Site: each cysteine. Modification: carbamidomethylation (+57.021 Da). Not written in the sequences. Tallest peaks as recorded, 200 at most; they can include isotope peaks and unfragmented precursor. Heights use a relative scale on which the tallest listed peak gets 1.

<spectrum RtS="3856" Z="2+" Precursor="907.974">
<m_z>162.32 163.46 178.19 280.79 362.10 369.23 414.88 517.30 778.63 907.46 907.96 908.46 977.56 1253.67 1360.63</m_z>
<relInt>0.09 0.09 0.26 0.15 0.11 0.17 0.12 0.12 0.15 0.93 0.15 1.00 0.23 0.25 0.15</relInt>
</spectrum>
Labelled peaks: 369.23 [y3 +PPR], 977.56 [y9], 1253.67 [y11 +EF]
Matches:
- EVGYLEFTGPPQKPPR (tentative)

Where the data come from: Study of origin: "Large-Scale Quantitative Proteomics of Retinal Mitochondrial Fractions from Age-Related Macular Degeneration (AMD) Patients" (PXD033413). The sample was taken from Homo sapiens. Conditions of this sample: material: retinal pigment epithelium, organelle-enriched fraction; clinical group: no AMD (Minnesota Grading System stage 1). Digestion of the proteins employed trypsin. Analysis was carried out on Orbitrap Fusion Lumos.